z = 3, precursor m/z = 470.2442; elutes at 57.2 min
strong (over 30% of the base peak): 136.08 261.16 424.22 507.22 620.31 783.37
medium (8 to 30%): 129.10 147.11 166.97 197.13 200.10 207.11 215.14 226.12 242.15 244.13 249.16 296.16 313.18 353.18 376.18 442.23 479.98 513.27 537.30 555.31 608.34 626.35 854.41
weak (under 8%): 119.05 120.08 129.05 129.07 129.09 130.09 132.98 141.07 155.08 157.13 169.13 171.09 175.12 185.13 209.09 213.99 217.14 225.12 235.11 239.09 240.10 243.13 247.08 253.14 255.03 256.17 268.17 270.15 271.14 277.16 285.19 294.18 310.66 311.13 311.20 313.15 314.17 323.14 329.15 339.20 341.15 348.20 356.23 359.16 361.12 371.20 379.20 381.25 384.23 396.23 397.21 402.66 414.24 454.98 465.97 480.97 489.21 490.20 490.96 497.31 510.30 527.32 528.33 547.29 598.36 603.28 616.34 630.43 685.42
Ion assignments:
147.11: y1
261.16: y2
376.18: y3
507.22: y4
620.31: y5
310.66: y5 2+
783.37: y6
854.41: y7
243.13: b2
314.17: b3
371.20: b4
442.23: b5
555.31: b6
626.35: b7
129.10: y1-H2O
130.09: y1-NH3
244.13: y2-NH3
359.16: y3-NH3
489.21: y4-H2O
490.20: y4-NH3
603.28: y5-NH3
225.12: b2-H2O
296.16: b3-H2O
353.18: b4-H2O
424.22: b5-H2O
537.30: b6-H2O
608.34: b7-H2O
215.14: a2
414.24: a5
598.36: a7
129.07: int. AG
157.13: int. LA-CO
185.13: int. LA
200.10: int. AGA
207.11: int. AY-CO
235.11: int. AY
242.15: int. LAG
247.08: int. MD
249.16: int. YI-CO
256.17: int. ALA
277.16: int. YI
313.18: int. LAGA
348.20: int. LAY
361.12: int. MDN
136.08: imm. Y
Top candidate: ELAGALAYIMDNK
Confidence in the match: 99%
Mods: none; Precursor error: +2.8 ppm; Share of listed intensity explained: 79%; Species: Homo sapiens; Residues the ladder does not order: E1-L2

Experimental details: Source species: Homo sapiens. Enzyme used for proteolysis: trypsin. The fragments were produced by HCD.